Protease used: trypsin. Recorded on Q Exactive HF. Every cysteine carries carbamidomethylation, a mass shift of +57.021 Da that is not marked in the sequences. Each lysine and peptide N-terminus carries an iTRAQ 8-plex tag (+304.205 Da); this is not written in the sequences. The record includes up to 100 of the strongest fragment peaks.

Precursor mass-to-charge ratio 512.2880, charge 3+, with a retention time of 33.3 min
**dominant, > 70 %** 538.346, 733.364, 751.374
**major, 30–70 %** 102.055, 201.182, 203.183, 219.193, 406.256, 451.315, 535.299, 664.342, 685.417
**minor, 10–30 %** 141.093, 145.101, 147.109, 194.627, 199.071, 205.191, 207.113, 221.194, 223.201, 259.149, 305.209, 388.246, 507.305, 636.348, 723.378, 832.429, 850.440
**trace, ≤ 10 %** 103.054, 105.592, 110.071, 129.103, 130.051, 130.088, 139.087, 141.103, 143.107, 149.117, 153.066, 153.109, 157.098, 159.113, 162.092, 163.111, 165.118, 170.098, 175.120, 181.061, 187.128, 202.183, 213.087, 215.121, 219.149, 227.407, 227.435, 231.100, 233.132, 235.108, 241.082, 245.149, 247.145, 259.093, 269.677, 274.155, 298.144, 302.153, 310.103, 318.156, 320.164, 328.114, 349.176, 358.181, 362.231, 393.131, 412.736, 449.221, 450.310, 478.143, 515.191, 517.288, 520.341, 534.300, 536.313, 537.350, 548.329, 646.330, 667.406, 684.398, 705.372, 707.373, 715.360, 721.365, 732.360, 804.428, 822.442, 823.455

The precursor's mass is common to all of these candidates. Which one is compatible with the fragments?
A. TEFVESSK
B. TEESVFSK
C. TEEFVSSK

TEESVFSK (B).

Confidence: very high
Matched peaks: immonium E 102.06 | FS-CO internal 207.11 | FS internal 235.11 | EE-H2O internal 241.08 | EE internal 259.09 | y2²⁺ 269.68 | tag ion 305.21 | b1 406.26 | y1 451.32 | a2 507.31 | b2-H2O 517.29 | y2-H2O 520.34 | b2 535.30 | y2 538.35 | a3 636.35 | b3-H2O 646.33 | b3 664.34 | y3-H2O 667.41 | y3 685.42 | a4 723.38 | b4-H2O 733.36 | b4 751.37 | a5 822.44 | b5-H2O 832.43 | b5 850.44